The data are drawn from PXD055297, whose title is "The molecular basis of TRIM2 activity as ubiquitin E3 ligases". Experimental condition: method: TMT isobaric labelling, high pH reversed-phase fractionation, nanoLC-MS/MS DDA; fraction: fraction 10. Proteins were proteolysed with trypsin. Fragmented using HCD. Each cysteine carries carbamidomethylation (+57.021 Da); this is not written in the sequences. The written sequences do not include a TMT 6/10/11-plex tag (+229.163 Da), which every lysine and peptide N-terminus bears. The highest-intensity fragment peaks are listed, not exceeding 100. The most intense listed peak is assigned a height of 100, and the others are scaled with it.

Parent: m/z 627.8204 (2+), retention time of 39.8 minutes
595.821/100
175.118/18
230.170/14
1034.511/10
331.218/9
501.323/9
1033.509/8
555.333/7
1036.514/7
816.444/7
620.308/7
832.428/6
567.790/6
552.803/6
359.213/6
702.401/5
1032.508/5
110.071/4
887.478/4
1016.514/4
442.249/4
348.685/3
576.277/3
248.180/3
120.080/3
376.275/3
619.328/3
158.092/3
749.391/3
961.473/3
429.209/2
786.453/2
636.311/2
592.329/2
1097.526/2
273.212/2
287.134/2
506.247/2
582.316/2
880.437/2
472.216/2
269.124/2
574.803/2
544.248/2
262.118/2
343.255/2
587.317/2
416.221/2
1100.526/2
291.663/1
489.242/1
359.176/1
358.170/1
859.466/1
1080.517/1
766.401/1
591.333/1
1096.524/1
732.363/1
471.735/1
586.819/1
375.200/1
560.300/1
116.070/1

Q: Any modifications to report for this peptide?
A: Reportable modification: yes; oxidation on M2.

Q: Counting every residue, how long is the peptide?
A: 8 residues.

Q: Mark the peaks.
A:
- y1 +R, 175.118
- y3 +AE, 375.200
- y4 +N, 489.242
- y5 +F, 636.311
- y6 +I, 749.391
- b1 +E, 359.213
- b2 +M[Oxidation], 506.247
- b3 +I, 619.328
- b4 +F, 766.401
- b5 +N, 880.437
- b7 +AE, 1080.517
- y1-17, 158.092
- y2-17, 287.134
- y3-17, 358.170
- y4-17, 472.216
- y6-17, 732.363
- y7-64, 832.428
- b2-64, 442.249
- b3-64, 555.333
- b4-64, 702.401
- b5-64, 816.444
- b6-64, 887.478
- a1, 331.218
- a3, 591.333
- parent-64(2+), 595.821
- immonium F, 120.080
- intact tag, 230.170

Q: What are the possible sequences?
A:
#1 EM[Oxidation]IFNAER - 0.99

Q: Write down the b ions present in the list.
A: b1, b2, b3, b4, b5 and b7.

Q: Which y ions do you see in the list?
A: y1, y3, y4, y5 and y6.

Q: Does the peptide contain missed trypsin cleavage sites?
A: No missed cleavages.

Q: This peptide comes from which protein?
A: Amyloid beta precursor like protein 2 (APLP2, Q06481, Homo sapiens), residues 663 to 670; it is shared, with other genes numbering 2.